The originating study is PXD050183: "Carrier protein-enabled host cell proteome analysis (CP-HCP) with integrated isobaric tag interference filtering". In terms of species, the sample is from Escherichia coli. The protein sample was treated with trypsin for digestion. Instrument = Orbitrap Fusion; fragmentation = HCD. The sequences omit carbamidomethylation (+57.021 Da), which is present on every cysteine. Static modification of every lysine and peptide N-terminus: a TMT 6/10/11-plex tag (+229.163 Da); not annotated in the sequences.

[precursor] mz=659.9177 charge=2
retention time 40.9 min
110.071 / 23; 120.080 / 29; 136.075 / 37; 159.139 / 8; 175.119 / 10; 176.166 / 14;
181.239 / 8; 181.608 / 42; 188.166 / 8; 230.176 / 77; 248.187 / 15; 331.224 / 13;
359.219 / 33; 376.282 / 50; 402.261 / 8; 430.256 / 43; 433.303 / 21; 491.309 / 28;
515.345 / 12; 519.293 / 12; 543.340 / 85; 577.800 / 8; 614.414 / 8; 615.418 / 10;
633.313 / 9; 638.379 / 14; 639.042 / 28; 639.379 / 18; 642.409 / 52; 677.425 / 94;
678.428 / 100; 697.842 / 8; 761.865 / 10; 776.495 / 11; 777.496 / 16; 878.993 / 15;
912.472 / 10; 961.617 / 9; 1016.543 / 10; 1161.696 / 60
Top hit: EALVPFGK
Reliability: 99%
Other possibilities: none
Modifications: only the fixed ones | Elemental formula: C57[13C]8H105N11[15N]2O15 | Bond coverage: 6 of 7 | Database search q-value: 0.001 | Protein match: Orotidine 5'-phosphate decarboxylase (pyrF, P58640) | Order taken from the database: P5-F6
Assignments: [(677.43, "y4"), (543.34, "b3"), (642.41, "b4"), (376.28, "y1"), (430.26, "b2"), (359.22, "b1"), (120.08, "immonium F"), (433.30, "y2"), (331.22, "a1"), (515.35, "a3"), (776.50, "y5"), (402.26, "a2"), (614.41, "a4")]